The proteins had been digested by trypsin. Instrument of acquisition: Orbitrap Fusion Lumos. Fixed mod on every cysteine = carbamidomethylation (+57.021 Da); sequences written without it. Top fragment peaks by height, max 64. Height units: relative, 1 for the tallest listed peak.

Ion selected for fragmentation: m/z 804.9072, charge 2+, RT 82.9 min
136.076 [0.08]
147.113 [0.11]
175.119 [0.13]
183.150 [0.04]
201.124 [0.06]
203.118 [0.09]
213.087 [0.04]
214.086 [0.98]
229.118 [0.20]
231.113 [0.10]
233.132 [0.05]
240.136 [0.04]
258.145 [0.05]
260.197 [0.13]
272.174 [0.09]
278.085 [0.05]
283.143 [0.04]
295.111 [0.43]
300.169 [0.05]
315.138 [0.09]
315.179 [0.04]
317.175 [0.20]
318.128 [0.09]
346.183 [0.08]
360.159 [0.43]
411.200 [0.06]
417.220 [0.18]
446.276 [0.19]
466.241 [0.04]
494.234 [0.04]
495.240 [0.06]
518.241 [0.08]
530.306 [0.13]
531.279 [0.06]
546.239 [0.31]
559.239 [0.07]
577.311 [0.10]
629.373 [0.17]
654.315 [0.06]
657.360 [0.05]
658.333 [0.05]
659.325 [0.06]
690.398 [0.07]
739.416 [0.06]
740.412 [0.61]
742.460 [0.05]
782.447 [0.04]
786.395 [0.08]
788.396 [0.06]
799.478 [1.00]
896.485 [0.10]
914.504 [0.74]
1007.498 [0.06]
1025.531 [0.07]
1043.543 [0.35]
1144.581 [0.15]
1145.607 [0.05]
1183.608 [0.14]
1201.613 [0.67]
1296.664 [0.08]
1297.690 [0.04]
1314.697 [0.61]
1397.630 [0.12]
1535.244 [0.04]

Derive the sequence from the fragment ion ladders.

With a charge of 2+, the precursor at m/z 804.9072 amounts to 1607.800 Da as a neutral molecule.

y series (read from the C-terminus; start 19.018, water plus a proton):
y1 175.119: +156.101 = R
y3 346.183: +171.064 = possibly G + N
y4 417.220: +71.037 = A
y5 530.306: +113.086 = L/I
y6 629.373: +99.067 = V
y7 742.460: +113.087 = L/I
y8 799.478: +57.018 = G
y9 914.504: +115.026 = a mass that would fit D
y10 1043.543: +129.039 = E
y12 1201.613: +158.070 = possibly A + S, or G + T
y13 1314.697: +113.084 = L/I
What remains between the final y ion and the whole peptide (MH+)? 294.11 = possibly F + M(+15.99), or M + Y

What the steps support is [294.11]L[158.070]E[115.026]GLVLA[171.064]R; they leave the rest open. Mass does not tell L from I, so L stands for either.

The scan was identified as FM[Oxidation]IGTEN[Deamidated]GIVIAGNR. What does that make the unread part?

Gap 294.11 -> FM[Oxidation] (294.104)
Gap 158.070 -> GT (158.069)
Gap 115.026 -> N[Deamidated] (115.027)
Gap 171.064 -> GN (171.064)
Whole peptide: calculated 1607.798 Da, measured 1607.800.

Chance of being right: 99%
Peak labels:
y8	799.478
y9	914.504
y12	1201.613
y13	1314.697
b2	295.111
y10	1043.543
y4	417.220
y6	629.373
y12-18	1183.608
y1	175.119
y5	530.306
b2-64	231.113
y3	346.183
y10-18	1025.531
y7	742.460
y8-17	782.447